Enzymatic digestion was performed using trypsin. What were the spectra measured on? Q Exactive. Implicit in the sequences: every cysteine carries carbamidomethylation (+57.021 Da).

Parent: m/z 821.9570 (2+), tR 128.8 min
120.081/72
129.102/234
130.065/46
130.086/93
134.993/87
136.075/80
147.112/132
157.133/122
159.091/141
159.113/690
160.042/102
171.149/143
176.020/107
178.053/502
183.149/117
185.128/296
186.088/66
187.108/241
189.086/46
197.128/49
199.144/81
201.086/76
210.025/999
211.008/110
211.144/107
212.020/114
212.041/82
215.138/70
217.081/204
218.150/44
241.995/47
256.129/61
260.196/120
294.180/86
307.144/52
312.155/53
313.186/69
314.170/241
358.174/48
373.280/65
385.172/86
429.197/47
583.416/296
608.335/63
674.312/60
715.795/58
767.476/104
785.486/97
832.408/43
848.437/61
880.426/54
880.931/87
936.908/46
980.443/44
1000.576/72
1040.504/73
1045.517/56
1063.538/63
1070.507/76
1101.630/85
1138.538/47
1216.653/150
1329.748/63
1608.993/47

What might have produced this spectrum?
1. IAELDTSQW(+15.99)PLLLK	90%

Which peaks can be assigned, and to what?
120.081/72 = n/a
129.102/234 = y1-H2O
130.065/46 = n/a
130.086/93 = y1-NH3
134.993/87 = n/a
136.075/80 = n/a
147.112/132 = y1
157.133/122 = a2
159.091/141 = imm W
159.113/690 = n/a
160.042/102 = n/a
171.149/143 = n/a
176.020/107 = n/a
178.053/502 = n/a
183.149/117 = n/a
185.128/296 = b2
186.088/66 = n/a
187.108/241 = n/a
189.086/46 = n/a
197.128/49 = n/a
199.144/81 = n/a
201.086/76 = n/a
210.025/999 = n/a
211.008/110 = n/a
211.144/107 = n/a
212.020/114 = n/a
212.041/82 = n/a
215.138/70 = n/a
217.081/204 = n/a
218.150/44 = n/a
241.995/47 = n/a
256.129/61 = n/a
260.196/120 = y2
294.180/86 = n/a
307.144/52 = n/a
312.155/53 = n/a
313.186/69 = n/a
314.170/241 = b3
358.174/48 = n/a
373.280/65 = y3
385.172/86 = n/a
429.197/47 = int. AELD
583.416/296 = y5
608.335/63 = n/a
674.312/60 = n/a
715.795/58 = n/a
767.476/104 = n/a
785.486/97 = y6
832.408/43 = n/a
848.437/61 = n/a
880.426/54 = n/a
880.931/87 = n/a
936.908/46 = n/a
980.443/44 = n/a
1000.576/72 = y8
1040.504/73 = n/a
1045.517/56 = n/a
1063.538/63 = n/a
1070.507/76 = n/a
1101.630/85 = y9
1138.538/47 = n/a
1216.653/150 = y10
1329.748/63 = y11
1608.993/47 = n/a

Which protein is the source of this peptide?
H/ACA ribonucleoprotein complex subunit 4 (Nop60B, O44081), residues 42 to 55 (not unique: other genes encoding it, 1).

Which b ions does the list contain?
b2 and b3.

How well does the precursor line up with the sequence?
Taking 821.9562 as the calculated m/z, the error equals +1.0 ppm.

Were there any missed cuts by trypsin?
Zero.